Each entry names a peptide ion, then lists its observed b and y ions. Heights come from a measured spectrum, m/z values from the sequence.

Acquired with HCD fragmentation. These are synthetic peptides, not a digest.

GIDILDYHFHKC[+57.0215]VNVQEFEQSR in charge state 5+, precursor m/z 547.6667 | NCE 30
(519.252 1000) y(4)+
(390.210 782) y(3)+
(666.321 686) y(5)+
(795.363 548) y(6)+
(171.113 370) b(2)+
(779.367 300) y(18)+++
(286.140 279) b(3)+
(262.151 238) y(2)+
(175.119 141) y(1)+
(923.422 124) y(7)+
(904.431 87) y(14)++
(399.224 75) b(4)+
(1022.490 68) y(8)+
(762.367 63) y(12)++
(970.478 62) b(16)++
(333.664 59) y(5)++
(830.897 55) y(13)++
(1034.999 49) b(17)++
(703.330 46) y(16)+++
(698.320 26) y(11)++
(462.215 26) y(7)++
(648.976 24) y(15)+++
(741.673 21) y(17)+++
(690.335 21) b(17)+++
(927.457 21) b(8)+
(750.359 20) b(12)++
(1136.533 20) y(9)+
(856.914 19) b(14)++
(604.635 16) b(15)+++

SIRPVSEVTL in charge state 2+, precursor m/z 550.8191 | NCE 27
(868.489 1000) b(8)+
(233.150 654) y(2)+
(769.420 522) b(7)+
(485.272 454) b(9)++
(969.536 218) b(9)+
(434.748 120) b(8)++
(132.102 119) y(1)+
(385.214 73) b(7)++
(201.123 62) b(2)+
(357.224 48) b(3)+
(553.346 46) b(5)+
(640.378 35) b(6)+
(332.218 23) y(3)+
(900.515 20) y(8)+
(744.414 13) y(7)+

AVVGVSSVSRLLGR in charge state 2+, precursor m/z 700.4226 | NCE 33
(171.113 1000) b(2)+
(327.203 933) b(4)+
(615.370 884) y(12)++
(974.574 372) y(9)+
(1225.726 356) b(13)+
(565.836 264) y(11)++
(270.181 239) b(3)+
(458.309 229) y(4)+
(232.140 226) y(2)+
(1130.664 211) y(11)+
(664.904 196) y(13)++
(426.271 196) b(5)+
(345.224 153) y(3)+
(942.537 148) b(10)+
(1168.705 135) b(12)+
(487.791 132) y(9)++
(1229.732 127) y(12)+
(537.325 122) y(10)++
(887.542 121) y(8)+
(1073.643 108) y(10)+
(1055.621 101) b(11)+

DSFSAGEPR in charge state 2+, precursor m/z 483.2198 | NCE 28
(616.305 1000) y(6)+
(529.273 558) y(5)+
(458.236 536) y(4)+
(272.172 371) y(2)+
(763.373 182) y(7)+
(203.066 143) b(2)+
(382.190 75) y(7)++
(350.135 51) b(3)+
(437.167 44) b(4)+
(401.214 31) y(3)+
(175.119 21) y(1)+
(308.656 12) y(6)++
(508.204 8) b(5)+
(265.140 8) y(5)++
(565.225 4) b(6)+
(850.405 3) y(8)+
(425.706 2) y(8)++
(694.268 2) b(7)+